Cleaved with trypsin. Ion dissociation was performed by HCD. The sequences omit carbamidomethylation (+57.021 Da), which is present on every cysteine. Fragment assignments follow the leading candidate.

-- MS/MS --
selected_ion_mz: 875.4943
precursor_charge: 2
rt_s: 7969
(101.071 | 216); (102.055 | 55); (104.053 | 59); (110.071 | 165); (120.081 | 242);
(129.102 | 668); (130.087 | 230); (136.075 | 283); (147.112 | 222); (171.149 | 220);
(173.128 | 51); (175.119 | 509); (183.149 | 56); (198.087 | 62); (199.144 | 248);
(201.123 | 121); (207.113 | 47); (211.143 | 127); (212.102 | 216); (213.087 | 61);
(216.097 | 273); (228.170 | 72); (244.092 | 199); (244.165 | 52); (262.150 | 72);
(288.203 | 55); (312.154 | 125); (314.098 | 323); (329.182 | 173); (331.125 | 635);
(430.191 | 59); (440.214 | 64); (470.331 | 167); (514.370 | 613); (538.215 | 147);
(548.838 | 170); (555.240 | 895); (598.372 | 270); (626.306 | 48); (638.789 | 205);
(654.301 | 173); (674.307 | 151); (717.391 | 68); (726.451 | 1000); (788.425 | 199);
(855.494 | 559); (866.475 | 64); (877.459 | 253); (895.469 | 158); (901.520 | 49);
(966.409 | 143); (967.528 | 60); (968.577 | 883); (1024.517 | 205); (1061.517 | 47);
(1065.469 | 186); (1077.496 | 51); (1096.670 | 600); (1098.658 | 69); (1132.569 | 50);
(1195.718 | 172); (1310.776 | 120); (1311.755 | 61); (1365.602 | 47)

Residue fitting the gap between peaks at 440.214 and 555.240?
Delta = 115.026; match: aspartate (D) (residue mass 115.027).

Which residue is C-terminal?
Residue: arginine (R).

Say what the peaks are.
y1 +R 175.119, y2 +L 288.203, y4 +IL 514.370, y6 +PD 726.451, y7 +E 855.494, y8 +L 968.577, y9 +K 1096.670, y9^2 548.838, y10^2 +V 598.372, y11 +D 1310.776, b3 +[Gln->pyro-Glu]-QIS 312.154, b4 +Q 440.214, b5 +D 555.240, b6 +V 654.301, b9 +KLE 1024.517, b14^2 788.425, b2-H2O 207.113, b5-NH3 538.215, p-H2O^2 866.475, internal IS-CO 173.128, internal SQ-H2O 198.087, internal IS 201.123, internal PD 213.087, internal SQ 216.097, internal VK 228.170, internal QD 244.092, internal ISQ 329.182, internal SQD 331.125, internal SQDV 430.191, Q immonium 101.071, E immonium 102.055

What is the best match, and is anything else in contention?
[Gln->pyro-Glu]-QISQDVKLEPDILLR - 0.99